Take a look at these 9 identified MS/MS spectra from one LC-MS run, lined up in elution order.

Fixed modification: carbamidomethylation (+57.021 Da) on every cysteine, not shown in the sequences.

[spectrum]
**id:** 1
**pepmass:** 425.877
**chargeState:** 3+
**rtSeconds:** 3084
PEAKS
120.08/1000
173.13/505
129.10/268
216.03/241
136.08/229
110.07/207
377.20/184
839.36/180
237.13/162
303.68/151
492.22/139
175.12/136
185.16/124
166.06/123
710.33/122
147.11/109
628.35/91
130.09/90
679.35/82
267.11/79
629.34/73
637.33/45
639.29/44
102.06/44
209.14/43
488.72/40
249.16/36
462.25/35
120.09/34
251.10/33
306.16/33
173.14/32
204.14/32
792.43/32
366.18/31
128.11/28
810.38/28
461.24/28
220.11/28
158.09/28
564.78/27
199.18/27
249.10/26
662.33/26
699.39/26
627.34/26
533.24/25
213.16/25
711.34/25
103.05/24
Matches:
1) SIVHEAFDAMR (confident, 99%)
Annotated peaks:
175.12	y1
306.16	y2
377.20	y3
492.22	y4
639.29	y5
710.33	y6
839.36	y7
488.72	y8^2
637.33	b6
158.09	y1-NH3
173.13	a2
185.16	internal-IV-CO
209.14	internal-VH-CO
213.16	internal-IV
237.13	internal-VH
249.10	internal-HE-H2O
267.11	internal-HE
366.18	internal-VHE
102.06	imm(E)
110.07	imm(H)
120.08	imm(F)

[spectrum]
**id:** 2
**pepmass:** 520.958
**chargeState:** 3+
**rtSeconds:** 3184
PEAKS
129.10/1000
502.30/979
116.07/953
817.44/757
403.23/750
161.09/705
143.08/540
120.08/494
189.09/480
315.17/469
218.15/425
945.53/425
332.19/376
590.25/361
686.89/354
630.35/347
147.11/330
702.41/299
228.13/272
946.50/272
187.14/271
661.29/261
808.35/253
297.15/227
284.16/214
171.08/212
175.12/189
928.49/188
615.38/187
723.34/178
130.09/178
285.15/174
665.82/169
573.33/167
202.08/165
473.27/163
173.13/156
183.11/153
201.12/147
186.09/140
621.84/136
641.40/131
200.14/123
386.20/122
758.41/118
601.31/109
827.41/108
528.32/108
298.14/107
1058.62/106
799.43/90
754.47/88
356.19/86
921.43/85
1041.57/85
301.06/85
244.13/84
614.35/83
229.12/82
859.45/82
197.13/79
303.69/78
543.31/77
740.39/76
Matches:
1) STLNSLKDSIVANAK (confident, 99%)
Annotated peaks:
147.11	y1
218.15	y2
332.19	y3
403.23	y4
502.30	y5
615.38	y6
702.41	y7
817.44	y8
945.53	y9
473.27	y9^2
1058.62	y10
573.33	y11^2
630.35	y12^2
686.89	y13^2
189.09	b2
859.45	b8
129.10	y1-H2O
130.09	y1-NH3
200.14	y2-H2O
201.12	y2-NH3
315.17	y3-NH3
386.20	y4-NH3
799.43	y8-H2O
621.84	y12-NH3^2
171.08	b2-H2O
284.16	b3-H2O
161.09	a2
186.09	internal-AN
202.08	internal-NS
228.13	internal-LN
244.13	internal-KD
285.15	internal-VAN
356.19	internal-VANA
Another precursor seems to contribute: TKANILIFAGENDR/3 at m/z 521.28, with y1 175.12, y5 590.25, b6 641.40, y6 661.29, y7 808.35

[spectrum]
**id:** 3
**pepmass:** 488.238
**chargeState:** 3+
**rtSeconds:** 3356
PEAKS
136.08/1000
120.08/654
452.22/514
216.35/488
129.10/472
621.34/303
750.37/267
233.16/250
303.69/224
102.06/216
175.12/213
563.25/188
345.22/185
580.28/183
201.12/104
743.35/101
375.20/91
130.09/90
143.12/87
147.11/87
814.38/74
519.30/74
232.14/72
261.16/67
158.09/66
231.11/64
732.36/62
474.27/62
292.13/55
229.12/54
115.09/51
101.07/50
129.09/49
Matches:
1) FIDSSVAYQGYGR (confident, 99%)
Annotated peaks:
175.12	y1
232.14	y2
452.22	y4
580.28	y5
743.35	y6
814.38	y7
261.16	b2
158.09	y1-NH3
563.25	y5-NH3
233.16	a2
201.12	internal-ID-CO
229.12	internal-ID
292.13	internal-YQ
101.07	imm(Q)
120.08	imm(F)
136.08	imm(Y)

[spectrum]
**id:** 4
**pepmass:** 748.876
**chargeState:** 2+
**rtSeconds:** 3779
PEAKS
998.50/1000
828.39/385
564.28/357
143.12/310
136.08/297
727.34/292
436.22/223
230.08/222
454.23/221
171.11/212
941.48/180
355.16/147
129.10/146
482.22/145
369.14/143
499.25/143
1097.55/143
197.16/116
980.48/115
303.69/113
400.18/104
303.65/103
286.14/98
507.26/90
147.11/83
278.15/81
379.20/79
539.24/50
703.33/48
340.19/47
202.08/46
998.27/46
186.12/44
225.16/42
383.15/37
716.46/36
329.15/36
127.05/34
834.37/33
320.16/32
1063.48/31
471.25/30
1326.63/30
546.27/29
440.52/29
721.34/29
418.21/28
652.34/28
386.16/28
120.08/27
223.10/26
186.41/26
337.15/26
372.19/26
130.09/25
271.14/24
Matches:
1) GLDNVGLTYGAGTMK (confident, 99%)
Annotated peaks:
147.11	y1
278.15	y2
379.20	y3
436.22	y4
507.26	y5
564.28	y6
727.34	y7
828.39	y8
941.48	y9
998.50	y10
1326.63	y13
171.11	b2
286.14	b3
400.18	b4
499.25	b5
129.10	y1-H2O
130.09	y1-NH3
418.21	y4-H2O
546.27	y6-H2O
980.48	y10-H2O
383.15	b4-NH3
482.22	b5-NH3
539.24	b6-NH3
143.12	a2
471.25	a5
202.08	internal-DN-CO
230.08	internal-DN
329.15	internal-DNV
136.08	imm(Y)

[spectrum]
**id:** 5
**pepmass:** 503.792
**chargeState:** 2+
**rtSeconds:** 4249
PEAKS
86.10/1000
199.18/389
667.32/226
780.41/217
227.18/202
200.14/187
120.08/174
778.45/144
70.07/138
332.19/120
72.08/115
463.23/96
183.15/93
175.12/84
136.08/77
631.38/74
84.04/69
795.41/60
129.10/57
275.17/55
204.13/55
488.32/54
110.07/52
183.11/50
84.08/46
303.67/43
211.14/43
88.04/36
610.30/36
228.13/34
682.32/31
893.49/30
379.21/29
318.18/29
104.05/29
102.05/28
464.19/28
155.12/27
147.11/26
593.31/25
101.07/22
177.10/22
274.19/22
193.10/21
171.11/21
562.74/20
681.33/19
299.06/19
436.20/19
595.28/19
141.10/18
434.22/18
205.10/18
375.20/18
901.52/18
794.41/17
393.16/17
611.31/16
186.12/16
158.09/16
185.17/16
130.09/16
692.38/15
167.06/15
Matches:
1) ILIGFMGAGK (confident, 99%)
Annotated peaks:
147.11	y1
204.13	y2
275.17	y3
332.19	y4
463.23	y5
610.30	y6
667.32	y7
780.41	y8
893.49	y9
227.18	b2
129.10	y1-H2O
130.09	y1-NH3
186.12	y2-H2O
199.18	a2
171.11	internal-IG
177.10	internal-GF-CO
205.10	internal-GF
318.18	internal-IGF
393.16	internal-GFMG
84.08	imm(K-NH3)
86.10	imm(L/I)
104.05	imm(M)
120.08	imm(F)

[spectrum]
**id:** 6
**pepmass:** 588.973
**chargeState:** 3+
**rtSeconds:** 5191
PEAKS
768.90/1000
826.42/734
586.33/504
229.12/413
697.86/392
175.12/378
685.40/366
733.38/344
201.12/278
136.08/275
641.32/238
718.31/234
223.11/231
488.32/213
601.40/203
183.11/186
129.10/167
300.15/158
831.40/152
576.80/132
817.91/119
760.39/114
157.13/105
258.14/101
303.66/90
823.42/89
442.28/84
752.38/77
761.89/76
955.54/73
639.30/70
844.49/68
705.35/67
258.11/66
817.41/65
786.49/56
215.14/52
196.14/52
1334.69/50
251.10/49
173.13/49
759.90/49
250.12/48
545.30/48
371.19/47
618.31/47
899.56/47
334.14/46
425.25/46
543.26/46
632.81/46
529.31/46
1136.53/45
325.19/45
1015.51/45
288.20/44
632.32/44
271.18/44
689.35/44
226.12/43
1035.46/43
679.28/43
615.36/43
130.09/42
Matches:
1) SYTVDMLGNVVGSPAVR (probable, 90%)
Annotated peaks:
175.12	y1
442.28	y4
529.31	y5
586.33	y6
685.40	y7
955.54	y10
251.10	b2
425.25	y4-NH3
334.14	b3-H2O
679.28	b6-H2O
223.11	a2
136.08	imm(Y)

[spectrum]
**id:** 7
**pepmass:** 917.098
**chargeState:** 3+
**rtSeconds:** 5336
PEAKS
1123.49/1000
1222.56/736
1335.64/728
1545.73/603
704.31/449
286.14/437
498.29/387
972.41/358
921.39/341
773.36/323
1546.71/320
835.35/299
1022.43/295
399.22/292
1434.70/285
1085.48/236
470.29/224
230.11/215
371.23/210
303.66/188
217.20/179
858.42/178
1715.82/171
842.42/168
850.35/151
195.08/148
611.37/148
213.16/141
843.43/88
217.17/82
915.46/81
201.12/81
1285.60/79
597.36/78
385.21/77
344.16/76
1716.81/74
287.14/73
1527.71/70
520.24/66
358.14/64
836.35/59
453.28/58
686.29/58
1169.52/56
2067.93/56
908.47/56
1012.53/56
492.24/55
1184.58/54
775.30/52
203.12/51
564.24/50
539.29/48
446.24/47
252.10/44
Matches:
1) TQGNYNNEIGLPYTVLHMPDDTEK (confident, 99%)
Annotated peaks:
492.24	y4
704.31	y6
835.35	y7
972.41	y8
1085.48	y9
1184.58	y10
1285.60	y11
1545.73	y13
773.36	y13^2
1715.82	y15
858.42	y15^2
230.11	b2
287.14	b3
564.24	b5
921.39	b8
686.29	y6-H2O
1527.71	y13-H2O
775.30	b7-NH3
358.14	internal-NNE

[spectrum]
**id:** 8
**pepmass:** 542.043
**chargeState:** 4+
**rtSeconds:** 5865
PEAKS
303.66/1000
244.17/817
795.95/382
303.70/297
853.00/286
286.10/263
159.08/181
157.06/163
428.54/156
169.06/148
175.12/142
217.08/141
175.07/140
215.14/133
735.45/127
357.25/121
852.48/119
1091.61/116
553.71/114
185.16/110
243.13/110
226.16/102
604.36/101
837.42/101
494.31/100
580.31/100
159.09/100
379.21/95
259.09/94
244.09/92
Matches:
1) ASSSEIEELKDQLLQHLPK (probable, 90%)
Annotated peaks:
244.17	y2
357.25	y3
494.31	y4
735.45	y6
1091.61	y9
795.95	y13^2
852.48	y14^2
159.08	b2
226.16	y2-H2O
379.21	internal-LQH

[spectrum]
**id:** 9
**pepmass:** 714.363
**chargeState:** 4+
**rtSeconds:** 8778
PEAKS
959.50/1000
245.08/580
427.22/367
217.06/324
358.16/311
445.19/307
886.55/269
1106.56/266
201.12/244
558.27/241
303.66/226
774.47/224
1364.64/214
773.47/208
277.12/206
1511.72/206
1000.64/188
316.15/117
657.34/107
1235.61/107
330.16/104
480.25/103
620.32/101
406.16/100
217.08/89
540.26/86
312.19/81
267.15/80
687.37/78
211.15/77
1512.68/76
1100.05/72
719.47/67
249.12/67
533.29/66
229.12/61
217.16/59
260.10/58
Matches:
1) SIDEIVPLTDLFFEEFPELSKEEK (confident, 99%)
Annotated peaks:
533.29	y4
267.15	y4^2
620.32	y5
959.50	y8
480.25	y8^2
1106.56	y9
1235.61	y10
1364.64	y11
1511.72	y12
201.12	b2
316.15	b3
445.19	b4
558.27	b5
657.34	b6
540.26	b5-H2O
211.15	internal-PL
229.12	internal-ID
245.08	internal-DE
249.12	internal-FE-CO
277.12	internal-FE
312.19	internal-PLT
330.16	internal-LTD
358.16	internal-IDE
406.16	internal-FEE
687.37	internal-PLTDLF

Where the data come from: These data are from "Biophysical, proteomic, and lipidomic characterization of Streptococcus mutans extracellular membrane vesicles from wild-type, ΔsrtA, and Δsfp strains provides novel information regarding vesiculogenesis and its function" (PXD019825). Source species: Streptococcus mutans serotype C. Recorded for this sample: material: cytoplasmic membrane; medium: Terleckyj defined medium; genotype: wild type. Proteins were digested with trypsin. Instrument of acquisition: Q Exactive HF.